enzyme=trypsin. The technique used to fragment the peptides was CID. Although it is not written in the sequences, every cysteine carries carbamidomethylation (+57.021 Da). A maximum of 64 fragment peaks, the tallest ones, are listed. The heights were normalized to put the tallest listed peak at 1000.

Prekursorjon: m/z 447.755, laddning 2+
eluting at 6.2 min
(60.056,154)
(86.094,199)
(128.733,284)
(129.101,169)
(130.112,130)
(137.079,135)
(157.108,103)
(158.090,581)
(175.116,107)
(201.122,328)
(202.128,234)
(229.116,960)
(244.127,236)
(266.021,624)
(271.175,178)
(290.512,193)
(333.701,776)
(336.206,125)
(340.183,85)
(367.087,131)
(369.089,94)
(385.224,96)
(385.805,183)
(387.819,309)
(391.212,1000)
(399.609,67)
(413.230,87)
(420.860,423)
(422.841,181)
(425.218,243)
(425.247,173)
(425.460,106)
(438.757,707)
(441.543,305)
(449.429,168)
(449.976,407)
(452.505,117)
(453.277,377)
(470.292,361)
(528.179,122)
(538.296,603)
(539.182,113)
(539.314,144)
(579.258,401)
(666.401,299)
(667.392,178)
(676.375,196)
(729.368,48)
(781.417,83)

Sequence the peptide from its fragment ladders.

The precursor at m/z 447.755 with charge 2+ has a neutral mass of 893.495 Da.

y series (read from the C-terminus; start 19.018, water plus a proton):
y1 175.116: +156.098 = R
y3 425.218: +250.102 = tentatively S + Y, order unknown
y4 538.296: +113.078 = L/I
y5 666.401: +128.105 = K
y6 781.417: +115.016 = D
From the final y ion to the whole peptide (MH+): 113.09 = L/I

b fragments, read from the N-terminus, starting with one proton (1.007):
b2 229.116: +228.109 = tentatively D + L/I, or E + V, or M + P, order unknown
b4 470.292: +241.176 = tentatively K + L/I, order unknown
Subtracting water and the last b ion from MH+: 406.20 = a stretch that the mass alone does not identify

So far the sequence reads LDKL{250.102}R, with masses in place of the unread parts. L stands for leucine or isoleucine, which have the same mass.

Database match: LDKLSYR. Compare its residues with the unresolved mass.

- SY: calculated 250.095, observed 250.102
Its calculated mass is 893.497 Da, and the precursor gives 893.495.

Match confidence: 95%
Fragment ions: imm. L/I = 86.09, y1-H2O = 157.11, y1-NH3 = 158.09, y1 = 175.12, a2 = 201.12, b2 = 229.12, int DK = 244.13, y5 2+ = 333.70, b3-NH3 = 340.18, y6 2+ = 391.21, y3 = 425.22, precursor-H2O 2+ = 438.76, b4-NH3 = 453.28, b4 = 470.29, y4 = 538.30, b5-H2O = 539.31, y5 = 666.40, y6 = 781.42